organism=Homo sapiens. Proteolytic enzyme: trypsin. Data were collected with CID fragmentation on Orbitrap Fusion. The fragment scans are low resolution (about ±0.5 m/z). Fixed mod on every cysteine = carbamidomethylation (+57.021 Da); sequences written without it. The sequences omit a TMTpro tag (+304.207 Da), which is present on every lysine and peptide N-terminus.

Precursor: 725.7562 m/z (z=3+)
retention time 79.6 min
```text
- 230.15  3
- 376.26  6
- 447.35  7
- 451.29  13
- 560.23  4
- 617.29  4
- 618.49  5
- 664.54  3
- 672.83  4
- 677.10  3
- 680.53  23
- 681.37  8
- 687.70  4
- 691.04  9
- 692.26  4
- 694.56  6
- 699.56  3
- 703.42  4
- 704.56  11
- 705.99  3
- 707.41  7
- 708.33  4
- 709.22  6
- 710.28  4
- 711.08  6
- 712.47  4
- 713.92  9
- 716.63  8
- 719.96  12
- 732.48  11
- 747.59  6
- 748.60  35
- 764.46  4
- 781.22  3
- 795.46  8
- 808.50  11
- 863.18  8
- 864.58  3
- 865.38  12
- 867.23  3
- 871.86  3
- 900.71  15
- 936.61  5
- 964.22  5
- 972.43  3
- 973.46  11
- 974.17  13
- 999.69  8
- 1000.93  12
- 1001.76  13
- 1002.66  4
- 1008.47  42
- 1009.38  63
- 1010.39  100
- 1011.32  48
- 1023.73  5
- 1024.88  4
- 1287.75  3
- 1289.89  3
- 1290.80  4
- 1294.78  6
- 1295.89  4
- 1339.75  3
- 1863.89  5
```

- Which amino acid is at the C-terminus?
  Lysine (K).

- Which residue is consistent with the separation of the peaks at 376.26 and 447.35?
  That is a gap of 71.09, so it matches alanine (A) (residue mass 71.04).

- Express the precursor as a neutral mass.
  It comes to 2174.247 Da, via (m/z − 1.00728) × 3.

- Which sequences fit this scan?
  AALGDSKEDTQK
Probability: 99%

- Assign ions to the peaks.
  376.26 -> b1; 447.35 -> b2; 451.29 -> y1; 680.53 -> y3; 681.37 -> y3 iso1; 691.04 -> b8²⁺; 704.56 -> a5; 719.96 -> precursor-H2O³⁺; 732.48 -> b5; 748.60 -> b9²⁺; 795.46 -> y4; 808.50 -> y9²⁺; 863.18 -> b11²⁺; 865.38 -> y10²⁺; 900.71 -> y11²⁺

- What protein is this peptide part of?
  Eukaryotic translation initiation factor 4E transporter (EIF4ENIF1, Q9NRA8), residues 721 to 732.

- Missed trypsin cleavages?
  Cleavage did not occur after K7; the total is 1.

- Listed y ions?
  y1, y3, y4, y9, y10 and y11.

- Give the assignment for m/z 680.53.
  The peak at m/z 680.53 belongs to y3, i.e. the last 3 residues (TQK), charge 1+.